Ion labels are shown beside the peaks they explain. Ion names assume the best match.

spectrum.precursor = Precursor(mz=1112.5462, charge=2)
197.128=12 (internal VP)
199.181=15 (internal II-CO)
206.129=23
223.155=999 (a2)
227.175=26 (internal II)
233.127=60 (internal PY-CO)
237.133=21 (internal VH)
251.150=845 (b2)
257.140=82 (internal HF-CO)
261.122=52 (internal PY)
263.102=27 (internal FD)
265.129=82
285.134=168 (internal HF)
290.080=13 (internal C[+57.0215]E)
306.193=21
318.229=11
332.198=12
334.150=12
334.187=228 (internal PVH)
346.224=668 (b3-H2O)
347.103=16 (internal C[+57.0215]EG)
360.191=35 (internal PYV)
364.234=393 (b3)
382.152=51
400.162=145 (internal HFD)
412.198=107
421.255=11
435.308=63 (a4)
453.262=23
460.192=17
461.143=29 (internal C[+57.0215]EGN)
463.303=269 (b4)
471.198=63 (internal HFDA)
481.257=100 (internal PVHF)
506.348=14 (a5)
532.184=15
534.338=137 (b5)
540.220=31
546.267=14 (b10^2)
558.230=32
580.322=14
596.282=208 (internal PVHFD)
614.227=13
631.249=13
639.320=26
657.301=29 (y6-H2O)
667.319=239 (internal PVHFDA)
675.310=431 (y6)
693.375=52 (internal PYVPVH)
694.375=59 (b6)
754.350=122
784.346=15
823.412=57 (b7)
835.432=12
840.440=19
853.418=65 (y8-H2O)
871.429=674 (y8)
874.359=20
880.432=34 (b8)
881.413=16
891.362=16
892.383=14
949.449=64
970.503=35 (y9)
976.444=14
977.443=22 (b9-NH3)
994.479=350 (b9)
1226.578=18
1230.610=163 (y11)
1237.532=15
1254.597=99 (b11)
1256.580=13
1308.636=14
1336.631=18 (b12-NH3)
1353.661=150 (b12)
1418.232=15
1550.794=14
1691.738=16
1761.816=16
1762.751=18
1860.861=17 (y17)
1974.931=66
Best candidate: HIIVAC[+57.0215]EGNPYVPVHFDASV, 99%
Modifications: carbamidomethylation on C6 | Calculated mass: 2223.0783 Da | Precursor mass error: -0.2 ppm | Intensity explained: 87% | Cleavages seen: 12 of 19 | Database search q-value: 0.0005 | Order taken from the database: H1-I2, P13-V14, H15-V20

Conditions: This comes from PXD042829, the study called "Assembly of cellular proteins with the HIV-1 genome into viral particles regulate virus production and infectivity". Sample from Homo sapiens. The sample: strain: SupT1; material: virion RNA interactome capture eluate (oligo(dT) capture of purified viral particles). For digestion, trypsin was used. Acquisition instrument: Q Exactive. Where isotope peaks gave a fragment's charge, it was converted to its singly charged m/z.